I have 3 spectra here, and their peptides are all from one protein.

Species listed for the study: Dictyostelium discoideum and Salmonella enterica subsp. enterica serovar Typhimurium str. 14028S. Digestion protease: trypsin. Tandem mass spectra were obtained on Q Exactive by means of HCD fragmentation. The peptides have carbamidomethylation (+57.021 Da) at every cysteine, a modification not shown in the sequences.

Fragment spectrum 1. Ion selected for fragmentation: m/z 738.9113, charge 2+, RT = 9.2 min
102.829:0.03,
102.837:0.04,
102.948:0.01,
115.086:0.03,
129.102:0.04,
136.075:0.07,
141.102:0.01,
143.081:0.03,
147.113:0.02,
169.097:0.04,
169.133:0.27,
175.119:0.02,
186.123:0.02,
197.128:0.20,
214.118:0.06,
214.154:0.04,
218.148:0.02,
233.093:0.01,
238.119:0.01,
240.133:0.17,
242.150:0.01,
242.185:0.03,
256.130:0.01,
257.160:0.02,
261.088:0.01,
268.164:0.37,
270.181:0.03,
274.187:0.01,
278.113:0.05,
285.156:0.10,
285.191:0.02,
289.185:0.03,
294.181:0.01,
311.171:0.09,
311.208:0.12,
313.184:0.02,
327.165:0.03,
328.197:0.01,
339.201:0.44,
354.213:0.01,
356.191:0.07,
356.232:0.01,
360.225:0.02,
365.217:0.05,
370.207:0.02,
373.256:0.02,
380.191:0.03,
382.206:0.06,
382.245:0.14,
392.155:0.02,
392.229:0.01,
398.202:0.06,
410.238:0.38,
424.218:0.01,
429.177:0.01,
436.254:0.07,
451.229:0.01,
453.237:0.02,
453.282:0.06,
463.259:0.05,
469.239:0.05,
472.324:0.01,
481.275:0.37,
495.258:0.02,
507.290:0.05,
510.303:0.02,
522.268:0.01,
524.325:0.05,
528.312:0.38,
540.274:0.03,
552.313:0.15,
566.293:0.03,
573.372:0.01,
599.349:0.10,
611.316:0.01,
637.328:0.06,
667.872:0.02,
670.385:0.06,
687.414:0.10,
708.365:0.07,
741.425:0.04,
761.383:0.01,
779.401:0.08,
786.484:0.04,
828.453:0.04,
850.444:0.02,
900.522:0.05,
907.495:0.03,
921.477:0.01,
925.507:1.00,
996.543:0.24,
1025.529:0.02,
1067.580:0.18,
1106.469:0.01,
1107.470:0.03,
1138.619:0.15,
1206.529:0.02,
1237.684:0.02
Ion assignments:
147.113 → y1 +K
218.148 → y2 +A
289.185 → y3 +A
360.225 → y4 +A
528.312 → y6 +PA
599.349 → y7 +A
670.385 → y8 +A
741.425 → y9 +A
828.453 → y10 +S
925.507 → y11 +P
463.259 → y11(2+)
996.543 → y12 +A
1067.580 → y13 +A
1138.619 → y14 +A
1237.684 → y15 +V
667.872 → y16(2+) +P
143.081 → b2 +AA
240.133 → b3 +P
339.201 → b4 +V
410.238 → b5 +A
481.275 → b6 +A
552.313 → b7 +A
129.102 → y1-18
907.495 → y11-18
392.229 → b5-18
115.086 → a2
311.208 → a4
382.245 → a5
453.282 → a6
141.102 → int. AP-28
169.097 → int. AP
169.133 → int. PV-28
197.128 → int. PV
214.118 → int. AAA
238.119 → int. APS-18
242.150 → int. VAA
256.130 → int. APS
268.164 → int. APV
285.156 → int. AAAA
311.171 → int. AAAP
313.184 → int. VAAA
327.165 → int. AAPS
382.206 → int. PAAAA
398.202 → int. PSAAA
495.258 → int. PSAAAP
507.290 → int. PVAAAP
Potential peptides:
1. AAPVAAAPSAAAPAAAAK, 0.99

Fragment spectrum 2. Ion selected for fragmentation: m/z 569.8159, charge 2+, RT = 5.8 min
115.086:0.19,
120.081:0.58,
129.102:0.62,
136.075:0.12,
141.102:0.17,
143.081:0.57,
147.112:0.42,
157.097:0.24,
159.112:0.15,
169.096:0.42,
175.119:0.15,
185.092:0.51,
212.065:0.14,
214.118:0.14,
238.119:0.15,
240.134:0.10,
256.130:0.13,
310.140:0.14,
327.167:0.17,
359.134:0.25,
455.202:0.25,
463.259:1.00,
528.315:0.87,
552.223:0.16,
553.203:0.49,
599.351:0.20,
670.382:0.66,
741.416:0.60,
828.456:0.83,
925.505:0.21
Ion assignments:
147.112 → y1 +K
528.315 → y6
599.351 → y7 +A
670.382 → y8 +A
741.416 → y9 +A
828.456 → y10 +S
925.505 → y11 +P
463.259 → y11(2+)
143.081 → b2 +AA
214.118 → b3 +A
129.102 → y1-18
115.086 → a2
141.102 → int. AP-28
157.097 → int. PS-28
169.096 → int. AP
185.092 → int. PS
238.119 → int. APS-18
240.134 → int. AAP
256.130 → int. APS
327.167 → int. AAPS
Potential peptides:
1. AAAPSAAAPAAAAK, 0.99

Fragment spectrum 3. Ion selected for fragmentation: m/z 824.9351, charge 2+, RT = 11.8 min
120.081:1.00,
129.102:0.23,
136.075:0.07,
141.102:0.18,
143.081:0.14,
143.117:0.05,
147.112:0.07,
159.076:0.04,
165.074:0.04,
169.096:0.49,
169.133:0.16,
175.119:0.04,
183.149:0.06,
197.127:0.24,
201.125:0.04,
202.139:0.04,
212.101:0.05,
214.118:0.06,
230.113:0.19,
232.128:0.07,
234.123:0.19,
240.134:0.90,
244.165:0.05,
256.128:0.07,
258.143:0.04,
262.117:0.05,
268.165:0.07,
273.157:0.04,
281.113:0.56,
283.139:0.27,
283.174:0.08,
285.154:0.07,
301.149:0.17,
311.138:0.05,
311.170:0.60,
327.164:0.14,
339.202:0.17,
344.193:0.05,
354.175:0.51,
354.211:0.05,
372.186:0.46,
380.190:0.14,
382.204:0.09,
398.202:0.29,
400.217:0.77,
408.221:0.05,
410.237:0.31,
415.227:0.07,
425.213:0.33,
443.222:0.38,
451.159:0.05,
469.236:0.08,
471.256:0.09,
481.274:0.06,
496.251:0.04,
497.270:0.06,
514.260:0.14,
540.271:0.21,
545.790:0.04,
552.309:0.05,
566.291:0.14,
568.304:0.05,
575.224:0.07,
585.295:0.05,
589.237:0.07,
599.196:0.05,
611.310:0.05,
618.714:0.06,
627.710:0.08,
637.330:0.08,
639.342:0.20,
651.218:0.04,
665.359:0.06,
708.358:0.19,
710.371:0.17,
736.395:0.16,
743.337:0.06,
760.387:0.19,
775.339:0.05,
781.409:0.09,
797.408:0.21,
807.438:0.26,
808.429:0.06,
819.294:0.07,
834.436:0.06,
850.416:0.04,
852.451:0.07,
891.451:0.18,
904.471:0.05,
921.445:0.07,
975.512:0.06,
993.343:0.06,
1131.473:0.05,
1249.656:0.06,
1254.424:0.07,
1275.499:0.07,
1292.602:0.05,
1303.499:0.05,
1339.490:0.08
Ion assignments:
232.128 → y3 +AAA
400.217 → y5 +PA
471.256 → y6 +A
797.408 → y10
159.076 → b2 +SA
230.113 → b3 +A
301.149 → b4 +A
372.186 → b5 +A
443.222 → b6 +A
540.271 → b7 +P
639.342 → b8 +V
710.371 → b9 +A
781.409 → b10 +A
852.451 → b11 +A
1249.656 → b16
143.081 → y2-18
214.118 → y3-18
285.154 → y4-18
212.101 → b3-18
283.139 → b4-18
354.175 → b5-18
425.213 → b6-18
834.436 → b11-18
273.157 → a4
344.193 → a5
415.227 → a6
240.134 → int. AAP
256.128 → int. APS
268.165 → int. APV
311.170 → int. AAAP
327.164 → int. AAPS
339.202 → int. AAPV
398.202 → int. PSAAA
410.237 → int. PVAAA
Potential peptides:
1. SAAAAAPVAAAPSAAAPAAAA, 0.99

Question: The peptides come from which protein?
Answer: Large ribosomal subunit protein uL10 (rplp0, P22685, Dictyostelium discoideum).

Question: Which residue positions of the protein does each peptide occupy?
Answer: SAAAAAPVAAAPSAAAPAAAA (263-283), AAPVAAAPSAAAPAAAAK (267-284), AAAPSAAAPAAAAK (271-284).

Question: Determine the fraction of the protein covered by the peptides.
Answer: The sequence coverage is 22 of 305 residues, equal to 7%.